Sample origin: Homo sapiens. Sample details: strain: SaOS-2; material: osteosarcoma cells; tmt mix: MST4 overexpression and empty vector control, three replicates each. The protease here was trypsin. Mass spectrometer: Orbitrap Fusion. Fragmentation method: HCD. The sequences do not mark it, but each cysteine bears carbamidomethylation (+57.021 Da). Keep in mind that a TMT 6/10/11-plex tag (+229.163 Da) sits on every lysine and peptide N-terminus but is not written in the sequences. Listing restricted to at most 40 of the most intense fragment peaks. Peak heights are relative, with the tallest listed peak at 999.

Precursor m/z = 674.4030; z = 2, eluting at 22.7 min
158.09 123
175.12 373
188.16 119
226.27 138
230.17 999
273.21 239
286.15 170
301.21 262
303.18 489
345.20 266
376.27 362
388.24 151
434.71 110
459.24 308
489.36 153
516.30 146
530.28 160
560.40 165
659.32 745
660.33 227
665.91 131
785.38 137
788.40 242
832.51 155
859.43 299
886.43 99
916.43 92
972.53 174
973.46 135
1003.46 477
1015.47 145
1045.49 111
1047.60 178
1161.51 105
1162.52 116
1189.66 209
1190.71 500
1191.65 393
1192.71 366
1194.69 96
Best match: ASQGSQALK
Match confidence: 99%
Modified residues: only the fixed ones; Chemical formula: C52[13C]8H104N14[15N]2O18; Theoretical neutral mass: 1346.7924 Da; Error: -0.7 ppm; Intensity explained: 36%; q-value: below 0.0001; Taxon: Homo sapiens; Precursor neutral mass: 1346.791 Da; Order not shown by the fragments: G4-Q6
Assigned peaks: intact tag = 230.17, a1 = 273.21, b1 = 301.21, y1 = 376.27, b2 = 388.24, y2 = 489.36, b3 = 516.30, y3 = 560.40, b6 = 788.40, y6 = 832.51, b7 = 859.43, b8 = 972.53, y8 = 1047.60